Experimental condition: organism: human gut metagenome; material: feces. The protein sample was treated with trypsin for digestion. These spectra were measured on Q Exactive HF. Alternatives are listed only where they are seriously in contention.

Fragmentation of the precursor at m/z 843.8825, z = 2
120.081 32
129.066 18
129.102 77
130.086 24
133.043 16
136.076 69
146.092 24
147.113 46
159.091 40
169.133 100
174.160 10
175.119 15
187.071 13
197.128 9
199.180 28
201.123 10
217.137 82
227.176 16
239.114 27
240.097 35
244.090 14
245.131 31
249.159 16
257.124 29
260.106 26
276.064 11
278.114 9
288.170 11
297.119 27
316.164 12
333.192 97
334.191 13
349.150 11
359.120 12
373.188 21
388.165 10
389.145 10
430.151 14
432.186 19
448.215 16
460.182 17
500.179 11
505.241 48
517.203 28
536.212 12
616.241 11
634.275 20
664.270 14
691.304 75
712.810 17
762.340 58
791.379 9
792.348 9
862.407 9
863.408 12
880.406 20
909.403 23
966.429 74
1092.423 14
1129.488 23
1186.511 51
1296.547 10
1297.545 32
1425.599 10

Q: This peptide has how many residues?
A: It contains 15 residues.

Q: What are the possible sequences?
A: LMQQGYGFAGEGDWK, probability 0.99

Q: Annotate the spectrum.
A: 147.113 y1, 333.192 y2, 448.215 y3, 505.241 y4, 634.275 y5, 691.304 y6, 762.340 y7, 909.403 y8, 966.429 y9, 1129.488 y10, 1186.511 y11, 245.131 b2, 373.188 b3, 129.102 y1-H2O, 130.086 y1-NH3, 316.164 y2-NH3, 1296.547 y12-H2O, 1297.545 y12-NH3, 1425.599 y13-NH3, 712.810 y13-H2O^2+, 217.137 a2, 129.066 AG internal, 187.071 GE internal, 244.090 GEG internal, 257.124 QQ internal, 260.106 MQ internal, 278.114 GYG internal, 349.150 QGY internal, 359.120 GEGD internal, 388.165 MQQ internal, 120.081 imm F, 136.076 imm Y, 159.091 imm W

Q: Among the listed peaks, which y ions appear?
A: y1, y2, y3, y4, y5, y6, y7, y8, y9, y10 and y11.

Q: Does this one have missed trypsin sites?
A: Zero.

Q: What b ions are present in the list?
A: b2 and b3.